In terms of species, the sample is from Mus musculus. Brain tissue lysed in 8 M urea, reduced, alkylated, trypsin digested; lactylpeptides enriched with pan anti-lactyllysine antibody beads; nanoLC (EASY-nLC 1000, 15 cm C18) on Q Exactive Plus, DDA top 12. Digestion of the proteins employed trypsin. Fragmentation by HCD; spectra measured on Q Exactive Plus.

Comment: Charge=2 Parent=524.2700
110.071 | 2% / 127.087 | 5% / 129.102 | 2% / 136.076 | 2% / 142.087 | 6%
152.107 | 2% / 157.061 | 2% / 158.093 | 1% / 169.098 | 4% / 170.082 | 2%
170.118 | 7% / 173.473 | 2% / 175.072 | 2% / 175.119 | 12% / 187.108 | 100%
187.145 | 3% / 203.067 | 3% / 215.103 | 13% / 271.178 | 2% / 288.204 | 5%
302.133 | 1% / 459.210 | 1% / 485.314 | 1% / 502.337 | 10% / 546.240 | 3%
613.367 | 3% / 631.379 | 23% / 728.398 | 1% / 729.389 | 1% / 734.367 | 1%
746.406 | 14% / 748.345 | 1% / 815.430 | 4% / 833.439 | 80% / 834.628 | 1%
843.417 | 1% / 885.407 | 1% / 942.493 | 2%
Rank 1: DVSDEK(+86.04)LR [90%]
Elemental formula: C43H74N12O18; Monoisotopic mass: 1046.5244 Da; Precursor mass error: +1.0 ppm; Explained intensity: 86%; Cleavages seen: 6 of 7; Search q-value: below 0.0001; Protein's organism: Mus musculus; Measured neutral mass: 1046.525 Da; Residues the ladder does not order: D1-V2
Interpreted peaks:
y1-NH3 158.093
internal-SD-CO 175.072
y1 175.119
a2 187.108
internal-SD 203.067
b2 215.103
y2-NH3 271.178
y2 288.204
b3 302.133
internal-DEK(+86.04) 459.210
y3-NH3 485.314
y3 502.337
internal-SDEK(+86.04) 546.240
y4-H2O 613.367
y4 631.379
y5-H2O 728.398
y5 746.406
y6-H2O 815.430
y6 833.439